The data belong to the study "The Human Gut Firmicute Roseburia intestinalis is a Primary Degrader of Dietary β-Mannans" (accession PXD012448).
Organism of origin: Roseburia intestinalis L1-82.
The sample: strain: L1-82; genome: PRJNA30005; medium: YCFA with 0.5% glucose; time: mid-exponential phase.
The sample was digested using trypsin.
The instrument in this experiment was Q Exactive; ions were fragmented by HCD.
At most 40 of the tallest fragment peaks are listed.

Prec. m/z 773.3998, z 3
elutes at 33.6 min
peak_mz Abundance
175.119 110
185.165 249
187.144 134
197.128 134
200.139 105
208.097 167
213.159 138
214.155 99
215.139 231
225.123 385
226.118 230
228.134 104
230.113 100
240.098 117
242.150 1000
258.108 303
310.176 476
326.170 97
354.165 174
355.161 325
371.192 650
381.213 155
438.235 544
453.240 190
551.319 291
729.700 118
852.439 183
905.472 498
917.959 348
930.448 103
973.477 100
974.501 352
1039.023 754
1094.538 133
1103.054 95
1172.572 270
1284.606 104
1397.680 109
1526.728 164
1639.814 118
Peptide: IQEIMNTLRDQAPQEIGAYK
Conf.: 99%
Mods: none; Molecular formula: C100H164N28O33S; Error: +1.7 ppm; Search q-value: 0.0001; From protein: Phosphoglucomutase (pgcA_2, C7G8F2); Species: Roseburia intestinalis; Measured neutral mass: 2317.178 Da
What each peak is:
242.150,b2
1039.023,y18²⁺
371.192,b3
438.235,y4
905.472,y8
310.176,y2
225.123,b2-NH3
974.501,y17²⁺
917.959,y16²⁺
355.161,internal-PQE
258.108,internal-QE
551.319,y5
215.139,internal-TL
226.118,internal-PQ
453.240,y8²⁺
852.439,y15²⁺
354.165,b3-NH3
381.213,y3
197.128,internal-TL-H2O
187.144,internal-TL-CO
1094.538,y19-NH3²⁺
240.098,internal-QE-H2O
230.113,internal-QE-CO
214.155,a2
1103.054,y19²⁺